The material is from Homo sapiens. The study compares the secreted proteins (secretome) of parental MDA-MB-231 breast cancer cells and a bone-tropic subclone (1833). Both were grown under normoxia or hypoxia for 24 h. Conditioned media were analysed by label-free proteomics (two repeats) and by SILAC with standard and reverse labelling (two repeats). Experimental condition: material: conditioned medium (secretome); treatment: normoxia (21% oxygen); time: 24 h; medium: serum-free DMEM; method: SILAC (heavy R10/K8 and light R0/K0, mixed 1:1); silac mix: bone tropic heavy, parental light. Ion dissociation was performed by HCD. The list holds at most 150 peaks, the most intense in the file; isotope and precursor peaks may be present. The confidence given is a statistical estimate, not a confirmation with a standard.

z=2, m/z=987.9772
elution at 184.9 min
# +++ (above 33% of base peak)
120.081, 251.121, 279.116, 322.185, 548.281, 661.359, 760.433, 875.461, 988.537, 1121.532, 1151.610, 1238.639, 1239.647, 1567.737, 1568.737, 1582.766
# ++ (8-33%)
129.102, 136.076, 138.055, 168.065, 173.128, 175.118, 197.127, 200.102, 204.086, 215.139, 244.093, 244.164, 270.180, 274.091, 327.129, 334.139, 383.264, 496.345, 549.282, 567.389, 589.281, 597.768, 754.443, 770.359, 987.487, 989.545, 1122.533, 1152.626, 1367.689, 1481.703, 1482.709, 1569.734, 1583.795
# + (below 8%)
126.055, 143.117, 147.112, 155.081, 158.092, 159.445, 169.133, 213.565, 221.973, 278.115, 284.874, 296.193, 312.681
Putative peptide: MFLTDQSYIDVLPEFR via the M+1 peak
Match probability: 75%
Other candidates: MFLTDQ(deam)SYIDVLPEFR 15%
Taxon: Homo sapiens | Observed mass: 1973.940 Da (M+1 peak)
Ion assignments, taking the likeliest candidate:
175.118	y1
322.185	y2
548.281	y4
661.359	y5
760.433	y6
875.461	y7
1151.610	y9
1238.639	y10
1481.703	y12
1582.766	y13
279.116	b2
158.092	y1-NH3
251.121	a2
987.487	p++
197.127	int LT-H2O
215.139	int LT
244.093	int DQ
120.081	imm(F)
136.076	imm(Y)
549.282	y4 isotope
1239.647	y10 isotope
1482.709	y12 isotope